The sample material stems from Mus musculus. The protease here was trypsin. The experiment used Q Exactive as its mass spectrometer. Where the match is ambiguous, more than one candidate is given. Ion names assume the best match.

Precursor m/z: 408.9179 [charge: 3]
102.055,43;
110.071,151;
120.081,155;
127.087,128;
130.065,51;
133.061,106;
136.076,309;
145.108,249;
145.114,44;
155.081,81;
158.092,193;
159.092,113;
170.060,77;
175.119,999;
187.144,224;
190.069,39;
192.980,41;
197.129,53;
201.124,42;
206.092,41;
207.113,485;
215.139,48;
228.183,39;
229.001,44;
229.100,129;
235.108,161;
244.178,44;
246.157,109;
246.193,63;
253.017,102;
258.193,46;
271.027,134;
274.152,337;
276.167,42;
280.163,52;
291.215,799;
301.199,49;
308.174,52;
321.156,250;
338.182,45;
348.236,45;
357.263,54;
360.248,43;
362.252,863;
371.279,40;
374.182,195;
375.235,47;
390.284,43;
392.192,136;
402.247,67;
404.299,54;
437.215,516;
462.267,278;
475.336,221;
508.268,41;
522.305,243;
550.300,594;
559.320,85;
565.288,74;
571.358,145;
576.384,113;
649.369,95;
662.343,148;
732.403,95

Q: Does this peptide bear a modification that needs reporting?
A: Yes, list an iTRAQ 4-plex tag on the N-terminus and an iTRAQ 4-plex tag on K8.

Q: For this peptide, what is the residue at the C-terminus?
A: Residue: lysine (K).

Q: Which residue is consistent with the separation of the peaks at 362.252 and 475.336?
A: Gap: 113.084 | Match: leucine or isoleucine (L/I) | Residue mass: 113.084

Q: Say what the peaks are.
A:
- 291.215: y1+ +K[iTRAQ4plex]
- 362.252: y2+ +A
- 475.336: y3+ +L
- 576.384: y4+ +T
- 274.152: b1+ +[iTRAQ4plex]-E
- 437.215: b2+ +Y
- 550.300: b3+ +L
- 649.369: b4+ +V
- 732.403: b5-H2O+
- 246.157: a1+
- 522.305: a3+
- 187.144: TL-CO internal
- 197.129: TL-H2O internal
- 201.124: VT internal
- 215.139: TL internal
- 102.055: immonium E
- 136.076: immonium Y
- 145.108: intact tag

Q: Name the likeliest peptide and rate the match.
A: [iTRAQ4plex]-EYLVTLAK[iTRAQ4plex]
Probability correct: 0.99
Alternatives: n/a

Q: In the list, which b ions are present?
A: b1, b2, b3 and b4.

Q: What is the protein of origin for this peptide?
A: Neuroblastoma amplified sequence (Nbas, E9Q411), residues 955 to 962.

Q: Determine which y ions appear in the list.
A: y1, y2, y3 and y4.